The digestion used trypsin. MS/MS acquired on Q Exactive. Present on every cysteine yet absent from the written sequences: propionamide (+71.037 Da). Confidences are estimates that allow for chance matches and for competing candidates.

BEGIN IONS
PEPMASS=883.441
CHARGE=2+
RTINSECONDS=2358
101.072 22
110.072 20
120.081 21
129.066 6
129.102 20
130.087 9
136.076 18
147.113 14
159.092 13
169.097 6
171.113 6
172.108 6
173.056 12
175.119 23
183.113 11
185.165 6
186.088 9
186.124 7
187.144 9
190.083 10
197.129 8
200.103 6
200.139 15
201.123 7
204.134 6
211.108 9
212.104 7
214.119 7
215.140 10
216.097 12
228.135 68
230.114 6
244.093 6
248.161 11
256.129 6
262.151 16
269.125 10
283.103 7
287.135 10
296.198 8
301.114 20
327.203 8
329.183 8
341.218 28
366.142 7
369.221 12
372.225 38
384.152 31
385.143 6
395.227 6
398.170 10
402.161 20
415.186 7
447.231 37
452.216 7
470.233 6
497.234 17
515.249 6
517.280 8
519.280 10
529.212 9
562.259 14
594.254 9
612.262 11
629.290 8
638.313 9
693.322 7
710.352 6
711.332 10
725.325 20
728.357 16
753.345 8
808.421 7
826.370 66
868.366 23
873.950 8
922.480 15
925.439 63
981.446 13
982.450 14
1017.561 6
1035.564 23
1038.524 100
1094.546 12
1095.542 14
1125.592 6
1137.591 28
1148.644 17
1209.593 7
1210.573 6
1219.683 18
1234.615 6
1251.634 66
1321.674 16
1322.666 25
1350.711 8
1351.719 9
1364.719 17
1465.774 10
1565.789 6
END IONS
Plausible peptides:
1) DGQTLNVLVTYDANSR (confidence 99%)
Modifications: none; Monoisotopic mass: 1764.8642 Da; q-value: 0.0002; Precursor neutral mass: 1764.867 Da
Marked peaks:
immonium Q 101.07
immonium Y 136.08
b2 173.06
y1 175.12
internal VT-H2O 183.11
internal GQ 186.09
internal NV-CO 186.12
internal TL-CO 187.14
internal TL-H2O 197.13
internal LN-CO 200.14
internal VT 201.12
internal QT-H2O 212.10
internal NV 214.12
internal TL 215.14
internal LN 228.14
internal QT 230.11
y2 262.15
b3-H2O 283.10
b3 301.11
internal LNV 327.20
internal TLN 329.18
b4-H2O 384.15
b4 402.16
y4 447.23
b5-H2O 497.23
b5 515.25
y5 562.26
b6-NH3 612.26
b6 629.29
b7-H2O 710.35
b7-NH3 711.33
y6 725.33
b7 728.36
y7 826.37
y8 925.44
y9 1038.52
y10 1137.59
y11-NH3 1234.62
y11 1251.63
y12 1364.72
y13 1465.77
Another precursor seems to contribute: QASQMAILNANYIATR, 2+, precursor 882.96. Ions: b2 200.10, b3 287.14, y8 922.48, y9 1035.56, y10 1148.64, y11 1219.68